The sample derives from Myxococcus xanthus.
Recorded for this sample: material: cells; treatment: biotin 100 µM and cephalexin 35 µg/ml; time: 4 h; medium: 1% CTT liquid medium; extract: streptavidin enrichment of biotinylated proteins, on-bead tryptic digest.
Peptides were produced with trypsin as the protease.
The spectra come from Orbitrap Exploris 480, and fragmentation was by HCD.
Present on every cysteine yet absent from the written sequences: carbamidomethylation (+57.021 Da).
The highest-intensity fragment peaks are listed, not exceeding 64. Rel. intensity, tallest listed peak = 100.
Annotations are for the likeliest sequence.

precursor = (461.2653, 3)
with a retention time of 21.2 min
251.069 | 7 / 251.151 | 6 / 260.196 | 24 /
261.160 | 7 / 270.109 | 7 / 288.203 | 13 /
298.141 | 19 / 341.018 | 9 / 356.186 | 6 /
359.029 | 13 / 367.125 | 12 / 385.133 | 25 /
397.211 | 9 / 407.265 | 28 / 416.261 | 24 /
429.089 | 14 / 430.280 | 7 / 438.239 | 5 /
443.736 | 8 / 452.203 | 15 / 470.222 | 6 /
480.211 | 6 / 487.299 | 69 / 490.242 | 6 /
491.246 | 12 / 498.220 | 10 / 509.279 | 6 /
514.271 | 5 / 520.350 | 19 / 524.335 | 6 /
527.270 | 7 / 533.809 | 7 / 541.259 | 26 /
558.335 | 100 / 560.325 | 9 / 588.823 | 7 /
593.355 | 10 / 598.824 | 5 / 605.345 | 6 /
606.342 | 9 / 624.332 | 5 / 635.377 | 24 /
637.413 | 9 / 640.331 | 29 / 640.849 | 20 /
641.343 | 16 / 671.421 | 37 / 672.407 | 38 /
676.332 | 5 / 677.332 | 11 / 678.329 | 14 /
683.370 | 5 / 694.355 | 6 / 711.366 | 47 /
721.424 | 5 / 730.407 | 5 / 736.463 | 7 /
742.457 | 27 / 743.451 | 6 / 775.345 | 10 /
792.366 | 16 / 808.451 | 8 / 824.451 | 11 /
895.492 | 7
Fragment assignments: y2 at 288.203; int. PEA at 298.141; b7²⁺ at 356.186; int. PEAV at 397.211; y3 at 416.261; b4 at 470.222; y4 at 487.299; b5 at 541.259; y5 at 558.335; b6 at 640.331; y6 at 671.421; a7 at 683.370; b7 at 711.366; y7 at 742.457; b8 at 824.451; b9 at 895.492
Candidates:
#1 DKPEAVALAAQIR: confident
Modifications: none
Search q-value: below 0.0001
Protein: NAD kinase (nadK, Q93Q38)
Protein positions: 35-47
Taxon: Myxococcus xanthus
Observed mass: 1380.774 Da
Residues the ladder does not order: D1-E4, I12-R13